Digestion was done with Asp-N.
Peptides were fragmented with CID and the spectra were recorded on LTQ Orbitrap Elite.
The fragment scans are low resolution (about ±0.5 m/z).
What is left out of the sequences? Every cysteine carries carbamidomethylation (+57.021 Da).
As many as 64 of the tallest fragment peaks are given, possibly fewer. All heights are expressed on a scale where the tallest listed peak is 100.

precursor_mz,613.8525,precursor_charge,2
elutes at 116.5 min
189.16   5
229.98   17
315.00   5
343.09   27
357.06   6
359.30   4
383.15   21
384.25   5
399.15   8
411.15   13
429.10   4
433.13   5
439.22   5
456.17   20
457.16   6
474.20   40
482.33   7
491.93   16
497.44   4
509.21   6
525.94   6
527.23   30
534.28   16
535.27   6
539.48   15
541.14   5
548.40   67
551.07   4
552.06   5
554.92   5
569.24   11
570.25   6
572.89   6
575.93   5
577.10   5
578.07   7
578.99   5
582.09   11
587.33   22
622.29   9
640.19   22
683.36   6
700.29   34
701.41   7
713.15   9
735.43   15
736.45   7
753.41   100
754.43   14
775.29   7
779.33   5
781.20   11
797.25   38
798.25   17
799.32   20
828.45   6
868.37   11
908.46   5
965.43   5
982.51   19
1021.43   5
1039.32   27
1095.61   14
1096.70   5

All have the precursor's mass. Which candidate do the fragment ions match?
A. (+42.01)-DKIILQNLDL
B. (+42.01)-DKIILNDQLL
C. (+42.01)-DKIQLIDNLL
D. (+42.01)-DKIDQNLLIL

C

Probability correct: 85%
Peak assignments:
- 359.30: y3 +NLL
- 474.20: y4 +D
- 587.33: y5 +I
- 700.29: y6 +L
- 828.45: y7 +Q
- 399.15: b3 +(+42.01)-DKI
- 527.23: b4 +Q
- 640.19: b5 +L
- 753.41: b6 +I
- 868.37: b7 +D
- 982.51: b8 +N
- 491.93: b8²⁺
- 1095.61: b9 +L
- 548.40: b9²⁺
- 456.17: y4-H2O
- 569.24: y5-H2O
- 683.36: y6-NH3
- 509.21: b4-H2O
- 622.29: b5-H2O
- 735.43: b6-H2O
- 965.43: b8-NH3
- 701.41: y6 isotope
- 754.43: b6 isotope
- 1096.70: b9 isotope